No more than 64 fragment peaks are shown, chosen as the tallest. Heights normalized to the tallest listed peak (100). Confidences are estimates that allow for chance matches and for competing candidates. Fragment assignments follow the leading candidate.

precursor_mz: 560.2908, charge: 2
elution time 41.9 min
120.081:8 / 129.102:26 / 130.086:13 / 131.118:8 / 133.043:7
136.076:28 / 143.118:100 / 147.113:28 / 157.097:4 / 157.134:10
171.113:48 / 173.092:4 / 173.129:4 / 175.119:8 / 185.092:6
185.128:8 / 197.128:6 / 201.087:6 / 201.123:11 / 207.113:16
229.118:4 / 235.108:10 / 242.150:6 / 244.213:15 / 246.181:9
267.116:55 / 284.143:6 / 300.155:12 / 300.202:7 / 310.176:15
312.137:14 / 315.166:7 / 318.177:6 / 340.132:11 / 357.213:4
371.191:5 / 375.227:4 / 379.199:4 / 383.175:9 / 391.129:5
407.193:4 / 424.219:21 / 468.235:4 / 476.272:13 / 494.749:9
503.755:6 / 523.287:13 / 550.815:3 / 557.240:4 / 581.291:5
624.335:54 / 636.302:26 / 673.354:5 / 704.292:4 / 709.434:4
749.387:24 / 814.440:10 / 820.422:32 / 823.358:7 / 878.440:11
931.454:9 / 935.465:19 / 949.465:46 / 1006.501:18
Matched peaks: y1-H2O at 129.10, y1-NH3 at 130.09, imm. C(cam) at 133.04, a2 at 143.12, y1 at 147.11, int(AL-CO) at 157.13, b2 at 171.11, int(EA-CO) at 173.09, int(AL) at 185.13, int(EA) at 201.09, int(VE-CO) at 201.12, int(VE) at 229.12, y2 at 246.18, b3 at 300.16, y3-H2O at 357.21, b4 at 371.19, y3 at 375.23, int(C[Carbamidomethyl]TE) at 391.13, y4 at 476.27, y5 at 636.30, y6 at 749.39, y7 at 820.42, y8-H2O at 931.45, y8 at 949.47
Proposed sequence: AVEALC[Carbamidomethyl]TEVK (99%)
Monoisotopic mass: 1118.5642 Da; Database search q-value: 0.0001; Species: Entamoeba histolytica; Residues the ladder does not order: A1-V2

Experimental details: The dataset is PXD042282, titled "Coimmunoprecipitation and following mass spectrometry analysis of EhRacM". In terms of species, the sample is from Entamoeba histolytica HM-1:IMSS. Experimental condition: strain: HM-1:IMSS; material: trophozoites; genotype: HA-EhRacM overexpression; treatment: DSP crosslinking; medium: BIS medium; extract: anti-HA co-immunoprecipitation eluate. Cleaved with trypsin. Measurements were performed with Orbitrap Fusion Lumos as the instrument.